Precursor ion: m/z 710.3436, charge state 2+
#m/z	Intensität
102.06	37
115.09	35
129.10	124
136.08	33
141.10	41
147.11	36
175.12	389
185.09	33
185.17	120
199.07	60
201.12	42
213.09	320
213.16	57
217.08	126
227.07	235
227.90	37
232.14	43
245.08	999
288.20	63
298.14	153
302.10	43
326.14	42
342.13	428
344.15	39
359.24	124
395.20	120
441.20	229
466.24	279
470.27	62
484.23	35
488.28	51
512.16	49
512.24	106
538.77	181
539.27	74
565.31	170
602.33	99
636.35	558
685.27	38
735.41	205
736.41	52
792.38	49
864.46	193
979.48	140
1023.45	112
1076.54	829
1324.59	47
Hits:
  EDVPDEVAVAYGR (prob. 99%)
Mods: none
Formula: C61H94N16O23
Precursor error: +3.4 ppm
Backbone bonds with an ion: 11 of 12
Protein: Malate dehydrogenase (Oxaloacetate-decarboxylating) (NADP(+)), Phosphate acetyltransferase (Pden_0848, A1B0B6)
Residues: 364-376
Species: Paracoccus denitrificans
Order not shown by the fragments: E1-D2
Annotated peaks:
175.12	y1 +R
232.14	y2 +G
395.20	y3 +Y
466.24	y4 +A
565.31	y5 +V
636.35	y6 +A
735.41	y7 +V
864.46	y8 +E
979.48	y9 +D
1076.54	y10 +P
538.77	y10++
245.08	b2 +ED
344.15	b3 +V
441.20	b4 +P
685.27	b6 +DE
227.07	b2-H2O
326.14	b3-H2O
102.06	a1
217.08	a2
185.09	int(PD-CO)
213.09	int(PD)
342.13	int(PDE)
512.24	int(PDEVA)
136.08	Y immonium

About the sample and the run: The sample analysed here came from Paracoccus denitrificans PD1222. Sample conditions: strain: PD1222; material: cells; time: mid-exponential phase; extract: SDS lysate, tryptic peptides (SP3). Protease for the digest: trypsin. The data come from Q Exactive.